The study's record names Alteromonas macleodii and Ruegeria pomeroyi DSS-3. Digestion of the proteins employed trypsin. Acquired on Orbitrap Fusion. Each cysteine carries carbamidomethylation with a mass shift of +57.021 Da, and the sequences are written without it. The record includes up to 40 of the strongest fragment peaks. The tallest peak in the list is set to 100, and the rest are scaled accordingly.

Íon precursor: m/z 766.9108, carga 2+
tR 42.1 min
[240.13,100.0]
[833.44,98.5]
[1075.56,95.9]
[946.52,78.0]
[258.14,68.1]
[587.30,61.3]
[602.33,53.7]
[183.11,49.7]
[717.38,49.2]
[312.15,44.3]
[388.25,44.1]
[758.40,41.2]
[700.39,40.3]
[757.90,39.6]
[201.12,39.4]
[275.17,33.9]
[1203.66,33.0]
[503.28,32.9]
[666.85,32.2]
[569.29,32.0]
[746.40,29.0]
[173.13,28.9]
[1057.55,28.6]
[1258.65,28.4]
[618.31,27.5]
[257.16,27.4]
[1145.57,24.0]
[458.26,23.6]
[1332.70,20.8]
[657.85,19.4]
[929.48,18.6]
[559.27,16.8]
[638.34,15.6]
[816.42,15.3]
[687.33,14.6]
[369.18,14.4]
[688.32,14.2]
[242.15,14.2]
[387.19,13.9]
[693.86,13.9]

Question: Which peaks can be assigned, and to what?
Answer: {"y2 +QK": 275.17, "y3 +L": 388.25, "y4 +D": 503.28, "y5 +D": 618.31, "y6 +K": 746.40, "y7 +S": 833.44, "y8 +I": 946.52, "y9 +E": 1075.56, "y10 +K": 1203.66, "y10++": 602.33, "y11 +E": 1332.70, "y11++": 666.85, "y12++ +T": 717.38, "b2 +VT": 201.12, "b4 +EK": 458.26, "b5 +E": 587.30, "b6 +I": 700.39, "b10": 1145.57, "b11 +L": 1258.65, "b12++ +Q": 693.86, "y2-H2O": 257.16, "y2-NH3": 258.14, "y8-NH3": 929.48, "y9-H2O": 1057.55, "y11-H2O++": 657.85, "b2-H2O": 183.11, "b3-H2O": 312.15, "b5-H2O": 569.29, "a2": 173.13, "precursor-H2O++": 757.90, "precursor-NH3++": 758.40, "internal LQ": 242.15, "internal EKE-H2O": 369.18, "internal EKE": 387.19}

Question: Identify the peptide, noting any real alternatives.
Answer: VTEKEISKDDLQK
P(correct): 0.99